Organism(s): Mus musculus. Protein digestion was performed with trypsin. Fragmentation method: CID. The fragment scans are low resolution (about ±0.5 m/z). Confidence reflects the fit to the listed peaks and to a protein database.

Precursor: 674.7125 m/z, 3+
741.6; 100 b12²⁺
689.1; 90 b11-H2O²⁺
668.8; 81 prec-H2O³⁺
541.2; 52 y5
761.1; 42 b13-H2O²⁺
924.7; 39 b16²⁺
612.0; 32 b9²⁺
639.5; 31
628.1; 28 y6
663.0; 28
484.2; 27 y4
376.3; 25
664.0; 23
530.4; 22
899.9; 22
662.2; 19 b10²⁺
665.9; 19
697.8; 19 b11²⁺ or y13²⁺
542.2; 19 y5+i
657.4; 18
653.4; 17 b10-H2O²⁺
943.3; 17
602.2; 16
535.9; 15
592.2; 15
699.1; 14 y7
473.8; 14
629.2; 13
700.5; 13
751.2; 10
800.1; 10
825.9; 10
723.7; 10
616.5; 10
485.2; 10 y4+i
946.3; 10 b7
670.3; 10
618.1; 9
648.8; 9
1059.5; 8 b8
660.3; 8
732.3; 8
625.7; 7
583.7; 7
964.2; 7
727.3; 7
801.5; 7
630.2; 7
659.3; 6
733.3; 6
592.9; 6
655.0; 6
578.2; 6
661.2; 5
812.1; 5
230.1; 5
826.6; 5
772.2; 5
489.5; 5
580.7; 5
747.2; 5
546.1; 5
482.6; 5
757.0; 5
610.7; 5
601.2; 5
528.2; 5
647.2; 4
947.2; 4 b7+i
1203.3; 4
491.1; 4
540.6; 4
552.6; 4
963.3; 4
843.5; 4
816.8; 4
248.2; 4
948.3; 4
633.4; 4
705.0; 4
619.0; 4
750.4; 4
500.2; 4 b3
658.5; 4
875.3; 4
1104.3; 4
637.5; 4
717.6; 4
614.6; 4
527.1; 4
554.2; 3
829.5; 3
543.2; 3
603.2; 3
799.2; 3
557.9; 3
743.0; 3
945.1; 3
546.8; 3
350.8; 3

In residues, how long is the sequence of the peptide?
Its length is 17 residues.

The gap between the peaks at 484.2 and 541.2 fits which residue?
Gap: 57.0 | Match: glycine (G) | Residue mass: 57.0

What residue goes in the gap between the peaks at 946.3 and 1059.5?
The peaks are 113.2 apart, matching leucine or isoleucine (L/I) with residue mass 113.1.

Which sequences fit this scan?
[+229.1629]-VGNELGFLYTASGPLVR
Match confidence: near certain
Close rivals: n/a

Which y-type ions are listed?
y4, y5, y6 and y7.